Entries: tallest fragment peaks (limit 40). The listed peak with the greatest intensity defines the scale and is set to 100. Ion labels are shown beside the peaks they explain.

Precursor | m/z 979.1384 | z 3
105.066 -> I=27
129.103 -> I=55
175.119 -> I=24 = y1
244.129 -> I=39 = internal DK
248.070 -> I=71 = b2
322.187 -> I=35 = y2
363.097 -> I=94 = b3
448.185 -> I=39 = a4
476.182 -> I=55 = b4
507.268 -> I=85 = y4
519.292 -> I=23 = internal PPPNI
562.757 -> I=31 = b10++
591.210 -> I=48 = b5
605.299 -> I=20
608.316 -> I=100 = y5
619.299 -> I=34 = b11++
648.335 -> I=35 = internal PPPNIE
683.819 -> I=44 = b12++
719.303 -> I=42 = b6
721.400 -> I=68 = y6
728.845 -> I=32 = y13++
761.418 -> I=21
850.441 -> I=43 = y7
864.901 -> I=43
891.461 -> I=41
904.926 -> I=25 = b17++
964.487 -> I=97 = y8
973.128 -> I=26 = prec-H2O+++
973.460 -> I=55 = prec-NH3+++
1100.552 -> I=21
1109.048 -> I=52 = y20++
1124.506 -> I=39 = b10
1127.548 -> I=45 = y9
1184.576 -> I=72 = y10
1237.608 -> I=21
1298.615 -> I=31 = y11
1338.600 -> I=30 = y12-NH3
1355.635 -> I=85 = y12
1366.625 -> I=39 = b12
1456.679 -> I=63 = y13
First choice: SC(cam)DIDKPPPNIELTGNGYNELTGQFR (very high)
Formula: C126H195N35O44S; Calculated mass: 2934.3818 Da; Bonds covered: 20 of 25; Organism: Homo sapiens; Observed mass: 2934.393 Da

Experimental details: Sample: Homo sapiens. The sample: clinical group: histologically normal; time: adult; material: kidney; extract: basic reversed-phase peptide fractionation; method: basic reversed-phase fractionation, LTQ Orbitrap Velos; fraction: 11. Frag. method: HCD.